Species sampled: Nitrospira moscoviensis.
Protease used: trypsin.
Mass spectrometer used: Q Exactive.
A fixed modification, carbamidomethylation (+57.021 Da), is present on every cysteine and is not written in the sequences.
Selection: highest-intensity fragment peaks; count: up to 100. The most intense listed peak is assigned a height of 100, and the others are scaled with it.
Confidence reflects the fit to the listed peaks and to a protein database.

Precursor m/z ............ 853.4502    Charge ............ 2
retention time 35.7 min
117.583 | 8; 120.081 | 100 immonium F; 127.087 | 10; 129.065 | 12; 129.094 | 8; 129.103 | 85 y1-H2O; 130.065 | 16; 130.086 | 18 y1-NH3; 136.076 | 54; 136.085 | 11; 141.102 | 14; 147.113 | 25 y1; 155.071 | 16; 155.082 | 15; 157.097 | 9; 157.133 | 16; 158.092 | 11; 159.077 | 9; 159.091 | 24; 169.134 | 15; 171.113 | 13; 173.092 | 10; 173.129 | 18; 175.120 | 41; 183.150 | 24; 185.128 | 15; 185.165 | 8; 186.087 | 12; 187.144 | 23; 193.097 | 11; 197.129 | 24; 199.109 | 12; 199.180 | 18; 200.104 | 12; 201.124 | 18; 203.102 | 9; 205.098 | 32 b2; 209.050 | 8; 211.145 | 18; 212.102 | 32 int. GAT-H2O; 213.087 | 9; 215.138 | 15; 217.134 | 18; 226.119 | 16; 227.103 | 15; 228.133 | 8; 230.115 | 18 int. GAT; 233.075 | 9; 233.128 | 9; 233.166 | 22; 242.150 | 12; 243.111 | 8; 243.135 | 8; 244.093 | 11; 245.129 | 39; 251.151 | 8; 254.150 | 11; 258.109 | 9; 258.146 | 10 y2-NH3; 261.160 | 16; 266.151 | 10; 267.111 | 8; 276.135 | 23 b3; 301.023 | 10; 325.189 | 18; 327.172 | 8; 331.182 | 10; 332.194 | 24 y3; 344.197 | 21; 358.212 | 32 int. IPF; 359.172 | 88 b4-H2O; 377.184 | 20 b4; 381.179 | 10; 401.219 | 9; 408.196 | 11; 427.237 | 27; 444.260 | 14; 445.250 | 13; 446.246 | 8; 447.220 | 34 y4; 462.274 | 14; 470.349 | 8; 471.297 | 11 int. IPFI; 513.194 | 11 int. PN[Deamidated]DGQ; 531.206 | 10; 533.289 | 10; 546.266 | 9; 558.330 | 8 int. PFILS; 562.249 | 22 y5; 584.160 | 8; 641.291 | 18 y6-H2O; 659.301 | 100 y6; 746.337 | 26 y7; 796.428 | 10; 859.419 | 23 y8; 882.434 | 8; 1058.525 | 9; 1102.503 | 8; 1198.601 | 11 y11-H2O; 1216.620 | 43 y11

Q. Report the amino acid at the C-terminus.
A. K (lysine).

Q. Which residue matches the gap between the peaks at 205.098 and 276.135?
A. Observed difference: 71.037. Matching residue: alanine (A). Residue mass: 71.037.

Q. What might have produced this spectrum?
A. FGATIPFILSPN[Deamidated]DGQK (99%)

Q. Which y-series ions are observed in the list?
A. y1, y3, y4, y5, y6, y7, y8 and y11.

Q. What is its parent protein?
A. Putative NHL repeat protein (NITMOv2_1342, A0A0K2G9Z7), residues 616 to 631.

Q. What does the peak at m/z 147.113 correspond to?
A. Peak at m/z 147.113, assigned y1: the last residue (K), charge 1+.